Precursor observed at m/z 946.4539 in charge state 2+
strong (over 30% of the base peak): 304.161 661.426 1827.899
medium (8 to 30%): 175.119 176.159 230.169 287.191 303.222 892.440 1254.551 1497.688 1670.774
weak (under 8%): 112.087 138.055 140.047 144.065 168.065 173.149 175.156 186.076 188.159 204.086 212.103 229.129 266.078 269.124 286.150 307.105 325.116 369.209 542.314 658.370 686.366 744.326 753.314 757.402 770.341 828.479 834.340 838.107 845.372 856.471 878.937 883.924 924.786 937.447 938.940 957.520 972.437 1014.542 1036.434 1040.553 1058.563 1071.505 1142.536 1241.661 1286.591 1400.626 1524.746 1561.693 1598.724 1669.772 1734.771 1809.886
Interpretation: [+229.1629]-TPNGSAVTTPNM[+15.9949]GDER
Chance of being right: 99%
Other candidates: none in contention
Mods: a TMT 6/10/11-plex tag on the N-terminus and oxidation on M12
Formula: C73[13C]4H127N22[15N]O30S
Calculated mass: 1890.8944 Da
Precursor error: -0.6 ppm
Explained intensity: 41%
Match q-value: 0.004
Protein match: Dystroglycan 1 (NEMVEDRAFT_v1g244701, A7SEJ5)
Residues: 1740-1755
Taxon: Nematostella vectensis
Precursor neutral mass: 1890.893 Da
Order not shown by the fragments: P2-N3, G4-S5, P10-D14
Fragment ions: Imm-R-NH3 (112.087) | y1 (175.119) | tag ion (230.169) | internal PNG (269.124) | y2-H2O (286.150) | a1 (303.222) | y2 (304.161) | b3 (542.314) | a5 (658.370) | b5 (686.366) | b6 (757.402) | y7-CH4SO (770.341) | a7 (828.479) | y7 (834.340) | b7 (856.471) | prec-H2O²⁺ (937.447) | b8 (957.520) | y9-CH4SO (972.437) | y9 (1036.434) | b9-H2O (1040.553) | b9 (1058.563) | y10-CH4SO (1071.505) | y11-CH4SO (1142.536) | y13-CH4SO (1286.591) | y15-CH4SO (1497.688) | b14-CH4SO (1524.746) | y15 (1561.693)

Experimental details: The sample was taken from Nematostella vectensis. Experimental condition: material: decellularized mesoglea (extracellular matrix). The protein sample was treated with trypsin for digestion. Run on Q Exactive.